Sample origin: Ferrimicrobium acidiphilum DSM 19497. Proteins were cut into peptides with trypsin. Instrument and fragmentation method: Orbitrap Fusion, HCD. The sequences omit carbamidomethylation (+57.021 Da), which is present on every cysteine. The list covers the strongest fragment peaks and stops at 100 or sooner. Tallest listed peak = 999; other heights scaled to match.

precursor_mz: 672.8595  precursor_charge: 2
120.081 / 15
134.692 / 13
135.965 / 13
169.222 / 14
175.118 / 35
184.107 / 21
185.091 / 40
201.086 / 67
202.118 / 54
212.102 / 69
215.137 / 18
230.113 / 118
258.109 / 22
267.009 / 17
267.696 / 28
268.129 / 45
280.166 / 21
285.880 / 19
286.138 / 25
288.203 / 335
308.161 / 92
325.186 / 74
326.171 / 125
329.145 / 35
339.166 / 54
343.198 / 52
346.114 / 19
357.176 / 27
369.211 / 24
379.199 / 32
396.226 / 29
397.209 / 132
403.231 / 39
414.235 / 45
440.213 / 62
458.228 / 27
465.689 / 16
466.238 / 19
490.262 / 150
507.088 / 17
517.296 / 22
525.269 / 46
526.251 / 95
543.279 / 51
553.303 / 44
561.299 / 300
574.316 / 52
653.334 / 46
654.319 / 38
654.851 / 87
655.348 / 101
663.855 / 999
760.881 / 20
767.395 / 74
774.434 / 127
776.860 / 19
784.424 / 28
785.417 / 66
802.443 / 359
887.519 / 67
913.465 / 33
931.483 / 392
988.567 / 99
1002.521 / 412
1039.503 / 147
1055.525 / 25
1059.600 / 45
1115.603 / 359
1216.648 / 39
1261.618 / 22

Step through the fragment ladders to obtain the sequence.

The precursor appears at m/z 672.8595 with charge 2+; its neutral mass is 1343.704 Da.

y ions read from the C-terminal end; the starting point is water plus a proton (19.018):
y1 175.118: +156.100 = R
y2 288.203: +113.085 = L/I
y3 403.231: +115.028 = D
y4 490.262: +87.031 = S
y5 561.299: +71.037 = A
y7 802.443: +241.144 = a gap that fits L/I + Q (order open)
y8 931.483: +129.040 = E
y9 1002.521: +71.038 = A
y10 1115.603: +113.082 = L/I
y11 1216.648: +101.045 = T
Last y -> MH+ (whole peptide): 128.06 = Q

Series: b; read from: N-terminus; start: a proton (1.007):
b2 230.113: +229.106 = a gap that fits Q + T (order open)
b3 343.198: +113.085 = L/I
b4 414.235: +71.037 = A
b5 543.279: +129.044 = E
b7 784.424: +241.145 = a gap that fits L/I + Q (order open)

What the steps support is QTLAE<241.145>ASDLR; they leave the rest open. L stands for leucine or isoleucine, which have the same mass.

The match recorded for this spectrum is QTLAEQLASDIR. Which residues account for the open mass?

241.145 Da is QL, whose residues add up to 241.143.
The peptide's calculated mass is 1343.704 Da.

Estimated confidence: 0.99
Annotation: 175.118 [y1] | 201.086 [internal-AE] | 202.118 [a2] | 212.102 [b2-H2O] | 215.137 [internal-TL] | 230.113 [b2] | 258.109 [internal-EQ] | 288.203 [y2] | 325.186 [b3-H2O] | 326.171 [b3-NH3] | 329.145 [internal-AEQ] | 343.198 [b3] | 396.226 [b4-H2O] | 397.209 [b4-NH3] | 403.231 [y3] | 414.235 [b4] | 490.262 [y4] | 525.269 [b5-H2O] | 526.251 [b5-NH3] | 543.279 [b5] | 561.299 [y5] | 663.855 [p-H2O 2+] | 767.395 [b7-NH3] | 784.424 [b7] | 785.417 [y7-NH3] | 802.443 [y7] | 913.465 [y8-H2O] | 931.483 [y8] | 1002.521 [y9] | 1039.503 [b10-H2O] | 1115.603 [y10] | 1216.648 [y11]